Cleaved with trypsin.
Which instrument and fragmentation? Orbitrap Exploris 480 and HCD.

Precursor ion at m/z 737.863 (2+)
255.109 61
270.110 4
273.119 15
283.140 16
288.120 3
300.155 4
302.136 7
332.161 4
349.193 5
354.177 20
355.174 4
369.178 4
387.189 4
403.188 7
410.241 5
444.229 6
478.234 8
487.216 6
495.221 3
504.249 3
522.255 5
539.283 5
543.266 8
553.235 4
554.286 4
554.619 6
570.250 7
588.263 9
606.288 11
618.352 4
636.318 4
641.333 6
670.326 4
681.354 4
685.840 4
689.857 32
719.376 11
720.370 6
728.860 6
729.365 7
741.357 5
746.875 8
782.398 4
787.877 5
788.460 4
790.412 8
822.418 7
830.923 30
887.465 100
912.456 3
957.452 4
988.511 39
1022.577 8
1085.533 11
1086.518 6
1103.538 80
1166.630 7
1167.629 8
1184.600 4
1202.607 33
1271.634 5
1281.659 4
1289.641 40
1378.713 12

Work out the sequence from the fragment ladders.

Precursor (2+) at m/z 737.863: neutral mass 1473.711 Da.

Stepping through the y ions from the C-terminus, beginning from water plus a proton (19.018):
y? 349.193: +330.175 = an open gap
y? 478.234: +129.041 = E
y? 606.288: +128.054 = Q
y? 719.376: +113.088 = L/I
y? 790.412: +71.036 = A
y? 887.465: +97.053 = P
y? 988.511: +101.046 = T
y? 1103.538: +115.027 = D
y? 1202.607: +99.069 = V
y? 1289.641: +87.034 = S
Last y -> MH+ (whole peptide): 185.08 = a mass that would fit A + N, or G + Q

From a start of one proton (1.007), the b ions read from the N-terminal end:
b? 273.119: +272.112 = an open gap
b? 487.216: +214.097 = a mass that would fit D + V
b? 588.263: +101.047 = T

That gives [gap 185.08]SVDTPALQE[gap 330.175]; these steps do not settle the rest. Read L as L or I.

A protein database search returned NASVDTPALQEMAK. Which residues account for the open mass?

NA weighs 185.080, for the gap of 185.08.
MAK weighs 330.173, for the gap of 330.175.
Total: 1473.713 Da calculated, 1473.711 Da from the precursor.

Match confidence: near certain
Peak labels: y8 at 887.465, y10 at 1103.538, b3-H2O at 255.109, y12 at 1289.641, y9 at 988.511, y11 at 1202.607, b4-H2O at 354.177, b3 at 273.119, y5 at 606.288, y10-H2O at 1085.533, y6 at 719.376, b6 at 588.263, y7 at 790.412, y4 at 478.234, y10-H2O++ at 543.266, internal SVD at 302.136, precursor-H2O++ 13C at 729.365, b6-H2O at 570.250, precursor-H2O++ at 728.860, y10-NH3 at 1086.518, b5 at 487.216, internal PALQE at 539.283, y3 at 349.193, internal PALQ at 410.241, y12-H2O at 1271.634, y3-NH3 at 332.161, y12-H2O++ at 636.318, internal PALQEM at 670.326, y11-H2O at 1184.600